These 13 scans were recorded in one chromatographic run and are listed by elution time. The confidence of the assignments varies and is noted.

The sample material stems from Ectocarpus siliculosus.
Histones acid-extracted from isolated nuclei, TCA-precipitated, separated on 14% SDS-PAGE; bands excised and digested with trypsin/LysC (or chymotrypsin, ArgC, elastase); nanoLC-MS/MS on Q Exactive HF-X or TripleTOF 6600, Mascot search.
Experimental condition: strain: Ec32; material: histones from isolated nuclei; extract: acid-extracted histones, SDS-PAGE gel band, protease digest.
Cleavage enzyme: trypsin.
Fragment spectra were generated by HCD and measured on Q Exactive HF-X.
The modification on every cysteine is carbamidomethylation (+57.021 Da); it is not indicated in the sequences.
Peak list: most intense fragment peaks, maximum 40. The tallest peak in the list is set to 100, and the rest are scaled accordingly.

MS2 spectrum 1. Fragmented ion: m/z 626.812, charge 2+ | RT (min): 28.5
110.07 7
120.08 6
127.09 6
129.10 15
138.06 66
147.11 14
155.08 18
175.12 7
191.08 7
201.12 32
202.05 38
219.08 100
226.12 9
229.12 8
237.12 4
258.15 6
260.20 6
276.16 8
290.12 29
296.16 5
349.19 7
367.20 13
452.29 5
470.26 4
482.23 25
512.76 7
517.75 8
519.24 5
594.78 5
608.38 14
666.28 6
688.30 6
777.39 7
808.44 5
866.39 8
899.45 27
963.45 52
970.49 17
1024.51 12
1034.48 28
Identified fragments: 147.11: y_1 +K, 808.44: y_7, 1024.51: y_9 +SE, 512.76: y_9++, 229.12: b_2 +DI, 129.10: y_1-H2O, 688.30: b_6-H2O, 201.12: a_2, 120.08: imm F
Candidate: DISEFNASNKK [60%]; something else [40%]
Precursor neutral mass: 1251.609 Da

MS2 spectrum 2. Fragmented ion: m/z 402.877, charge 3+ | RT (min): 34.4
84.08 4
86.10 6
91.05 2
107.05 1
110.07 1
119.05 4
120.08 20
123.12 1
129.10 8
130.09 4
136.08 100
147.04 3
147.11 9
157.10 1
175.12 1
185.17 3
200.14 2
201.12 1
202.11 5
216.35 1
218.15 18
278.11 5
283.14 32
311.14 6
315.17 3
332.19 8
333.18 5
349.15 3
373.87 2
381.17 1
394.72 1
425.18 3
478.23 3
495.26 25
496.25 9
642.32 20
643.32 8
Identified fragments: 147.11: y_1 +K, 394.72: y_6++, 373.87: y_9+++ +PAY, 129.10: y_1-H2O, 130.09: y_1-NH3, 157.10: a_2, 84.08: imm K-NH3, 86.10: imm L/I, 110.07: imm H, 136.08: imm Y
Candidate: SPAYHYEIVK [45%]; something else [55%]
Precursor neutral mass: 1205.609 Da

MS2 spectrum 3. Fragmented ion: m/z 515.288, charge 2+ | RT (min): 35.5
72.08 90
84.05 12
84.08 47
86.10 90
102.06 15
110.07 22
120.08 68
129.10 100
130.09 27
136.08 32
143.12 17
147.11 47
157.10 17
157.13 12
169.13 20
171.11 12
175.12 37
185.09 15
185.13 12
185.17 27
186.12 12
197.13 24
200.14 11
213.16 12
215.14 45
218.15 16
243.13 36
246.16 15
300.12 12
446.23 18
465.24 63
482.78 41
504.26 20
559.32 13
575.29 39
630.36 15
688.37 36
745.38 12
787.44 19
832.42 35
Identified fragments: 175.12: y_1 +R, 504.26: y_4 +NQS, 575.29: y_5 +A, 688.37: y_6 +L, 787.44: y_7 +V, 243.13: b_2 +EL, 102.06: a_1, 215.14: a_2, 72.08: imm V, 84.05: imm E-H2O, 86.10: imm L/I
Candidate: ELVLANQSR [90%]
Intensity explained: 36%
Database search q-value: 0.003
From protein: Ribosomal protein L25, Ctc-form (Esi_0176_0029, D8LGR2)
Precursor neutral mass: 1028.561 Da

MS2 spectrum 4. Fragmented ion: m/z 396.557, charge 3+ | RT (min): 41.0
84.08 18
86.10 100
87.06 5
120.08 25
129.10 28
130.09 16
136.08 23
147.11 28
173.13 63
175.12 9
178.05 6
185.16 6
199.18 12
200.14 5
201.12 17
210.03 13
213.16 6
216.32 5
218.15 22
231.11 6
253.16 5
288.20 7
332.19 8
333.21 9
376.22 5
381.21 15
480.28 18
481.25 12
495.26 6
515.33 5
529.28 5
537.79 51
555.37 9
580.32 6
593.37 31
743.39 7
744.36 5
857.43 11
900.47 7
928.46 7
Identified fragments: 175.12: y_1 +R, 288.20: y_2 +L, 537.79: y_8++, 213.16: b_2 +LV, 529.28: y_8-NH3++, 185.16: a_2, 86.10: imm L/I
Candidate: LVECREILR [40%]; something else [60%]
Precursor neutral mass: 1186.649 Da

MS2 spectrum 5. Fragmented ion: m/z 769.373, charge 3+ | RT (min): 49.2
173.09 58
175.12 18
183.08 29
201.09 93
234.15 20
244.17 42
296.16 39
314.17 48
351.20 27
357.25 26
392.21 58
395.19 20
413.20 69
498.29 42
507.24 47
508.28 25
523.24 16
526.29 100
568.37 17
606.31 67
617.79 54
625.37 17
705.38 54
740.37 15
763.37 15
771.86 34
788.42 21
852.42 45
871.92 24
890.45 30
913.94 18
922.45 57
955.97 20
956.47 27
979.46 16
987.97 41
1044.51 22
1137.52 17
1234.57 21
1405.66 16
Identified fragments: no ion series assigned
Candidate: no confident match
Precursor neutral mass: 2305.097 Da

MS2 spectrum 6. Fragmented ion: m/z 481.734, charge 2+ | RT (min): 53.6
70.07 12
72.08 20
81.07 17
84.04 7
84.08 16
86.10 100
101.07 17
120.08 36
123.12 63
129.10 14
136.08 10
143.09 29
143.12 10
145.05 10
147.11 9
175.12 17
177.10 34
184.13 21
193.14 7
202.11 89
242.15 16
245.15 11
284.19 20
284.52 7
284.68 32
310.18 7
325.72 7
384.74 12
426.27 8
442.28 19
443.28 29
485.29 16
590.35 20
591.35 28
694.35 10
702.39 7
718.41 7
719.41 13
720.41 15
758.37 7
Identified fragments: 147.11: y_1 +K, 310.18: y_2 +Y, 758.37: y_6, 129.10: y_1-H2O, 177.10: a_2, 84.08: imm K-NH3, 86.10: imm L/I, 120.08: imm F, 136.08: imm Y
Candidate: GFGDLYYK [60%]; something else [40%]
Precursor neutral mass: 961.453 Da

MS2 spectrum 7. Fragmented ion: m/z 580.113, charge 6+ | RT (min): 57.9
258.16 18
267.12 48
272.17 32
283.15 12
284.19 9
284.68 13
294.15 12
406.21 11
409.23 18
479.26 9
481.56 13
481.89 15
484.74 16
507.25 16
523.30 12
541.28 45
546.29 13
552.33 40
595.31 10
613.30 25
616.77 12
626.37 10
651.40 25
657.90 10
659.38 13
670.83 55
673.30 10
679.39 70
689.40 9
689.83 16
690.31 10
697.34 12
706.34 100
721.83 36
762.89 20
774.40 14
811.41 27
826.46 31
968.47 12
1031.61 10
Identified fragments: no ion series assigned
Candidate: no reliable match
Precursor neutral mass: 3474.634 Da

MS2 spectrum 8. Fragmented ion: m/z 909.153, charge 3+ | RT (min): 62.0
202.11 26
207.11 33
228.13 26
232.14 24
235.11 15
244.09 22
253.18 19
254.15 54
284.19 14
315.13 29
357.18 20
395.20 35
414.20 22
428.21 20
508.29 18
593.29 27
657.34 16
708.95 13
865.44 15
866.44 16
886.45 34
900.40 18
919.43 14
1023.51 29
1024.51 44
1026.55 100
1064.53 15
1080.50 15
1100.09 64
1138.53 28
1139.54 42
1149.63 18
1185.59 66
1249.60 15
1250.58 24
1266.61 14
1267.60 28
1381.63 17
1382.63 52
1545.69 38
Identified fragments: no ion series assigned
Candidate: no reliable match
Precursor neutral mass: 2724.437 Da

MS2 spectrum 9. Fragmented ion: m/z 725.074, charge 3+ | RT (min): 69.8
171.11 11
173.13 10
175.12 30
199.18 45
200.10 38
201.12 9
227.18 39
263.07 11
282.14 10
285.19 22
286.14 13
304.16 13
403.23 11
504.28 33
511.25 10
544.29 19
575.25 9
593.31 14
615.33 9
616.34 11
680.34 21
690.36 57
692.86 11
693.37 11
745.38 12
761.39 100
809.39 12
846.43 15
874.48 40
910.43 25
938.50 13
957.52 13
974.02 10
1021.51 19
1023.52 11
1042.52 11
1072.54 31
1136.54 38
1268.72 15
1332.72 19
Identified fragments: 175.12: y_1 +R, 593.31: y_5, 680.34: y_6 +S, 809.39: y_7 +E, 910.43: y_8 +T, 1023.52: y_9 +I, 1332.72: y_12 +PVL, 938.50: y_17++, 974.02: y_18++ +A, 227.18: b_2 +LI, 745.38: y_7-CH4SO, 846.43: y_8-CH4SO, 1268.72: y_12-CH4SO, 199.18: a_2, 544.29: internal PFNGK
Candidate: LIAPFNGKPVLITESGTLM(ox)R [90%]
Intensity explained: 35%
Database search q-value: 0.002
From protein: Protein ENHANCED DISEASE RESISTANCE 2 C-terminal domain-containing protein (Esi_0167_0025, D8LGE8)
Precursor neutral mass: 2172.200 Da

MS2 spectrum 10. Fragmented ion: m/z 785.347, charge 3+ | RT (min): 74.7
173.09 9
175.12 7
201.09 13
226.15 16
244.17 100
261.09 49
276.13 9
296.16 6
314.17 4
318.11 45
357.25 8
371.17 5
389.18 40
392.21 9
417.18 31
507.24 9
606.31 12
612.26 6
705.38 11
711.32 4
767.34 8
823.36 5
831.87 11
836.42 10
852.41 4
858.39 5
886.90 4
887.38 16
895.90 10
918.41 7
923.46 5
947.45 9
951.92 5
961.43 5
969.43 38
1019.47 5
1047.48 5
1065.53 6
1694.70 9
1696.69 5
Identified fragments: no ion series assigned
Candidate: unassigned
Precursor neutral mass: 2353.019 Da
Several fragments fit a peptide of similar m/z: EALM(ox)TTVHAM(ox)TATQMVVDGTSK (3+), giving 201.09: b_2, 314.17: b_3, 392.21: y_4, 507.24: y_5, 606.31: y_6, 705.38: y_7, 836.42: y_8, 1065.53: y_10

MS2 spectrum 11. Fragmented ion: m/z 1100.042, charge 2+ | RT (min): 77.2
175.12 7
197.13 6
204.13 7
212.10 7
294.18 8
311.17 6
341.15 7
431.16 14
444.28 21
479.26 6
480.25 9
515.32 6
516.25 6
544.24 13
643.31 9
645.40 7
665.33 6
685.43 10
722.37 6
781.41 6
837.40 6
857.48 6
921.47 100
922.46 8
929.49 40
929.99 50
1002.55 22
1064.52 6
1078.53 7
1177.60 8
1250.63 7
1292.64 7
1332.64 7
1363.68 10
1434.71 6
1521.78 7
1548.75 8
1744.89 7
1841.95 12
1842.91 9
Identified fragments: no ion series assigned
Candidate: unknown
Precursor neutral mass: 2198.069 Da

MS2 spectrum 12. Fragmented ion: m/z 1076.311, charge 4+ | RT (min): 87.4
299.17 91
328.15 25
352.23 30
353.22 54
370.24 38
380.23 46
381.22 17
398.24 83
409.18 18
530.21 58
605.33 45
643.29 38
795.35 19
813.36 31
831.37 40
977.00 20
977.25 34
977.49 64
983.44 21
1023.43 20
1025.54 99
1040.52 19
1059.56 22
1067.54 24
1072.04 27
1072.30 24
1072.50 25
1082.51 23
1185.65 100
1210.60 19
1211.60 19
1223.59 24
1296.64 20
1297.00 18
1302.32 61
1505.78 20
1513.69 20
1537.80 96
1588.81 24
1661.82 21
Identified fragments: 605.33: y_5, 1185.65: y_10, 1537.80: y_27++, 1025.54: y_27+++, 1302.32: y_35+++, 299.17: b_3 +QLG, 398.24: b_4 +V, 1040.52: b_10, 1223.59: b_23++, 380.23: b_4-H2O, 381.22: b_4-NH3, 1210.60: b_12-H2O, 1211.60: b_12-NH3, 370.24: a_4, 1072.04: parent-NH3++++, 328.15: internal PET, 530.21: internal PETSD, 643.29: internal PETSDI
Candidate: QLGVPETSDISTPPQNM(ox)LLLHSATELAEKPELIQPFVDK [60%]; something else [40%]
Precursor neutral mass: 4301.215 Da

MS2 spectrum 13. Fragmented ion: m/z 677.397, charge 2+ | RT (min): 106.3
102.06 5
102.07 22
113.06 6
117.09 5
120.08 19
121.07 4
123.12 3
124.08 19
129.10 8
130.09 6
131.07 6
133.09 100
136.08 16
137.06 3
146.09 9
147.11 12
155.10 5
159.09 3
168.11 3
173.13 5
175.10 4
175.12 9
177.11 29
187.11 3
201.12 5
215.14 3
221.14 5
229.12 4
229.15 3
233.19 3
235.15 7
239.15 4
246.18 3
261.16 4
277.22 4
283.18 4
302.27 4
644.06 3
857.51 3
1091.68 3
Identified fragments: no ion series assigned
Candidate: none found
Precursor neutral mass: 1352.779 Da